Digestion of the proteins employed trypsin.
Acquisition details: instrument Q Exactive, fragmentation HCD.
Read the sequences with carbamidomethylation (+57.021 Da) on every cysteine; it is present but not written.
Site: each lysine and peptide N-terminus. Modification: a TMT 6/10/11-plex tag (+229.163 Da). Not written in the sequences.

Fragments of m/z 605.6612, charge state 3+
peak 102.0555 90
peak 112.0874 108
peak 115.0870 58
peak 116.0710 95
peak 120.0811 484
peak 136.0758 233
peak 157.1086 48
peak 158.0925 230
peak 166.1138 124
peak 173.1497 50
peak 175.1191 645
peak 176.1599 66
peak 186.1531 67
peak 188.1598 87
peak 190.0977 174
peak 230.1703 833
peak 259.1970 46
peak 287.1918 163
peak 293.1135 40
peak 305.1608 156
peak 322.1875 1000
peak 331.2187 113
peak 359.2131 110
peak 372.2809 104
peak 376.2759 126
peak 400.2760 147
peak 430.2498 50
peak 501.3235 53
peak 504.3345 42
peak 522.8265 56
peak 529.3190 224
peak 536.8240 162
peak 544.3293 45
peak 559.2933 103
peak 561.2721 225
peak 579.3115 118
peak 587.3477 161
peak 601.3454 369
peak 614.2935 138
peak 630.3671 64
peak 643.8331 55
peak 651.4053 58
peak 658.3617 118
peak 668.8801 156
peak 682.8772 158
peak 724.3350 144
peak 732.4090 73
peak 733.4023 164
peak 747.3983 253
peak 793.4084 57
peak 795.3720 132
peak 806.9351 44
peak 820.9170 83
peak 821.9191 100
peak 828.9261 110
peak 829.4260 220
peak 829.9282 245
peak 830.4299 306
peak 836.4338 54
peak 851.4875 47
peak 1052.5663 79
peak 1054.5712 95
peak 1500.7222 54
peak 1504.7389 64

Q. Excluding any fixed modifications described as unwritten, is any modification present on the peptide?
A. Yes, the peptide bears deamidation on Q9.

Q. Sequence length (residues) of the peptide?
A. 11 residues in total.

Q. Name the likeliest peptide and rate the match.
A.
- GLEEGKEYQ[+0.9840]FR (very strong)

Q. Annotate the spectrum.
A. 102.0555 = Imm-E, 112.0874 = Imm-R-NH3, 120.0811 = Imm-F, 136.0758 = Imm-Y, 157.1086 = y1-H2O, 158.0925 = y1-NH3, 175.1191 = y1, 230.1703 = whole tag, 259.1970 = a1, 287.1918 = b1, 293.1135 = int EY, 305.1608 = y2-NH3, 322.1875 = y2, 372.2809 = a2, 400.2760 = b2, 501.3235 = a3, 529.3190 = b3, 536.8240 = b6++, 544.3293 = int EGK, 579.3115 = y7++, 601.3454 = b7++, 614.2935 = y4, 630.3671 = a4, 643.8331 = y8++, 658.3617 = b4, 682.8772 = b8++, 747.3983 = b9++

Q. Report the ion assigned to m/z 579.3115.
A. At m/z 579.3115: y7++, corresponding to the last 7 residues (GKEYQFR), charge 2+.

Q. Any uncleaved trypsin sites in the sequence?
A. 1, namely after K6.

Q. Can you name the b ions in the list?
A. b1, b2, b3, b4, b6, b7, b8 and b9.

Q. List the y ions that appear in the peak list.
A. y1, y2, y4, y7 and y8.